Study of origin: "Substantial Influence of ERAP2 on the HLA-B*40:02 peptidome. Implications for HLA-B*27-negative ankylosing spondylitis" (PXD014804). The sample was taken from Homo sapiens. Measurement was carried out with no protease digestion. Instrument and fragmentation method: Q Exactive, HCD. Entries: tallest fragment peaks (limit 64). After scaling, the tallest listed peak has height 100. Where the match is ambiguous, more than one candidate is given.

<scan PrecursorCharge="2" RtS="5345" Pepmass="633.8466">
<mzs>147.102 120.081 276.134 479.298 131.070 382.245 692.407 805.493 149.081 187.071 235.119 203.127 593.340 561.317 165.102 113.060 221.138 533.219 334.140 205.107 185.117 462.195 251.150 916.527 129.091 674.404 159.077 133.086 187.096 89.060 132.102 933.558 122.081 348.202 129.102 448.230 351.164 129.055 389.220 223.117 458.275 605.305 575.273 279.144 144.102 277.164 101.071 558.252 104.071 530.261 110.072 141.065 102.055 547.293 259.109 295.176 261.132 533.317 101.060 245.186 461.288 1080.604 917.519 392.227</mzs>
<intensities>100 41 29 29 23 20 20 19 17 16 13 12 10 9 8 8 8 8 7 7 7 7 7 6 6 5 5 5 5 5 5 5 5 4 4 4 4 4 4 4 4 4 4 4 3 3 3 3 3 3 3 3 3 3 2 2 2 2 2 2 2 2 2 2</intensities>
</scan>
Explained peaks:
132.10: y1 +L
245.19: y2 +L
382.25: y3 +H
479.30: y4 +P
593.34: y5 +N
692.41: y6 +V
805.49: y7 +I
933.56: y8 +Q
187.07: b2 +GE
334.14: b3 +F
462.20: b4 +Q
461.29: y4-H2O
916.53: y8-NH3
558.25: b5-NH3
159.08: a2
348.20: internal PHL
389.22: internal FQI
448.23: internal VNPH
101.07: Q immonium
102.06: E immonium
110.07: H immonium
120.08: F immonium
Best candidate: GEFQIVNPHLL 0.99
Modifications: none
Theoretical neutral mass: 1265.6768 Da
Backbone bonds with an ion: 9 of 10
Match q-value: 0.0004
From protein: Ribonucleoside-diphosphate reductase large subunit (RRM1, P23921)
Location: 632-642
Taxon: Homo sapiens
Residues the ladder does not order: G1-E2